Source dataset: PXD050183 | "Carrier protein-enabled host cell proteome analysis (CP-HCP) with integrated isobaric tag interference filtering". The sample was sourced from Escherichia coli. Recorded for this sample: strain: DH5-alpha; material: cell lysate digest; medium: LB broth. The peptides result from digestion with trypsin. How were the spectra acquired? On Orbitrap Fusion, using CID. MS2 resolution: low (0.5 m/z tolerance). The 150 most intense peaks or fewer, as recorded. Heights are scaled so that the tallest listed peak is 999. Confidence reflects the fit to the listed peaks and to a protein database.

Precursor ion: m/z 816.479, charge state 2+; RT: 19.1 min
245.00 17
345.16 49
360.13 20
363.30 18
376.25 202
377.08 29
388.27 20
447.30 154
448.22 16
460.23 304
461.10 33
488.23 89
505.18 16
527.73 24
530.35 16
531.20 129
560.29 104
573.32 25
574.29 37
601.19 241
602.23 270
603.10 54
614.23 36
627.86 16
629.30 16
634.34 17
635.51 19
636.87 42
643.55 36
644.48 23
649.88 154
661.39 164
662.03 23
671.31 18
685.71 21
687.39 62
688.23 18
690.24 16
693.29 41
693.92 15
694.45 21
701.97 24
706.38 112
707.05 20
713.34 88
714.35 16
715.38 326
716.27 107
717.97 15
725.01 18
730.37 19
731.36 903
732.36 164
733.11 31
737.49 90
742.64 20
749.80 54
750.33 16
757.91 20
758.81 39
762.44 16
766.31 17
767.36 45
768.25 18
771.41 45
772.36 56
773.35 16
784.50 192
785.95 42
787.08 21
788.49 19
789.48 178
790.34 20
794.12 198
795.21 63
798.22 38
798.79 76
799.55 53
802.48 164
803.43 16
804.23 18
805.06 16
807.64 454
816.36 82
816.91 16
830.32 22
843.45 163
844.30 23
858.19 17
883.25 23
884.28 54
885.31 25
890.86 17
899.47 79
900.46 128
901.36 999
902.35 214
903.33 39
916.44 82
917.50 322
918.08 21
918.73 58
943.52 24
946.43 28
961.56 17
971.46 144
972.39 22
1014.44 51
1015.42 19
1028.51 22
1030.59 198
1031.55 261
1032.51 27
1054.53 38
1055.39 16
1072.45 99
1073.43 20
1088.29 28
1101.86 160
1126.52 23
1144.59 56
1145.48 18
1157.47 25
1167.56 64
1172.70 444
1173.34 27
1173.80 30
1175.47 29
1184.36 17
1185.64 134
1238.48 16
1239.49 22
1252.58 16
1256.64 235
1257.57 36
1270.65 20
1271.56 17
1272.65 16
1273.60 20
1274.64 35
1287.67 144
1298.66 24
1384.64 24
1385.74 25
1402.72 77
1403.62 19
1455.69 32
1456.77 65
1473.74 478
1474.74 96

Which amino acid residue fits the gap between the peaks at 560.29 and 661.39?
The residue matching the gap of 101.10 is threonine (T), residue mass 101.05.

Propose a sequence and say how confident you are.
  (+229.16)-DDAAIQQTLAK(+229.16): 99%

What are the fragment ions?
b1+ at 345.16; y1+ at 376.25; y1+ iso1 at 377.08; y2+ at 447.30; y2+ iso1 at 448.22; b2+ at 460.23; b2+ iso1 at 461.10; b3+ at 531.20; y3+ at 560.29; a4+ at 574.29; b4+ at 602.23; b4+ iso1 at 603.10; y4+ at 661.39; a5+ at 687.39; b5+ at 715.38; b5+ iso1 at 716.27; y5-H2O+ at 771.41; y5+ at 789.48; y5+ iso1 at 790.34; precursor-H2O++ at 807.64; b6+ at 843.45; b6+ iso1 at 844.30; y6-H2O+ at 899.47; y6-NH3+ at 900.46; y6+ at 917.50; a7+ at 943.52; b7+ at 971.46; b7+ iso1 at 972.39; y7+ at 1030.59; b8-H2O+ at 1054.53; b8-H2O+ iso1 at 1055.39; b8+ at 1072.45; b8+ iso1 at 1073.43; y8+ at 1101.86; b9-H2O+ at 1167.56; y9+ at 1172.70; b9+ at 1185.64; b10+ at 1256.64; b10+ iso1 at 1257.57; y10+ at 1287.67

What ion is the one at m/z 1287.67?
That peak, m/z 1287.67, is y10+: the last 10 residues (DAAIQQTLAK), charge 1+.

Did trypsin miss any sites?
Zero.